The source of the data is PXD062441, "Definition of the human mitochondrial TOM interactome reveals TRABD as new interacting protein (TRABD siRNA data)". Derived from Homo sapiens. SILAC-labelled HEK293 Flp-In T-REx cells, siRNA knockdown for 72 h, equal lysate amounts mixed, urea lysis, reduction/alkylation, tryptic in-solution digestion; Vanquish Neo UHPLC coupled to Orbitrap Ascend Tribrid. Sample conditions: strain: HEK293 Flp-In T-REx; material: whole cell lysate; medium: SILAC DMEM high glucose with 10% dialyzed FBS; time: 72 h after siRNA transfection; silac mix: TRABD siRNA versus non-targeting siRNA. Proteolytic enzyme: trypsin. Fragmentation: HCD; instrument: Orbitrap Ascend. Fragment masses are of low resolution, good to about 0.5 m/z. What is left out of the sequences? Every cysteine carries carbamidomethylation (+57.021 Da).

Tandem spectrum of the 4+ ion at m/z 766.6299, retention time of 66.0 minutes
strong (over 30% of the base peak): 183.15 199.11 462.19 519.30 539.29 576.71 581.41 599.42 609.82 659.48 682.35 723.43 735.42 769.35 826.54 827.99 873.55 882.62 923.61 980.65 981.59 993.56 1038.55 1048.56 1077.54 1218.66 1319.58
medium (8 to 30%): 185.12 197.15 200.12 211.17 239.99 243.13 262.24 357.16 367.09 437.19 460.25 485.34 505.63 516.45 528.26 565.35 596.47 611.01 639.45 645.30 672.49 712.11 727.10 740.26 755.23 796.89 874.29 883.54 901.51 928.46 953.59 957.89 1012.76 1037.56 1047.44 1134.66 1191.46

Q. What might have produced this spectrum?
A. ELEQVCNPIISGLYQGAGGPGPGGFGAQGPK(+8.01) (0.99)

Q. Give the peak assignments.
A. 243.13 b2; 437.19 y4; 565.35 y6; 581.41 b5-H2O; 596.47 y14^2; 599.42 b5; 769.35 y8; 826.54 y9; 901.51 b16^2; 923.61 y10; 953.59 b8-NH3; 980.65 y11; 1077.54 y12; 1134.66 y13; 1191.46 y14; 1319.58 y16

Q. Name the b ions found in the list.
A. b2, b5 and b16.

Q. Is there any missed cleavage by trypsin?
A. Zero missed sites.

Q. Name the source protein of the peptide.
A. Heat shock 70 kDa protein 1A (HSPA1A, P0DMV8), residues 598 to 628.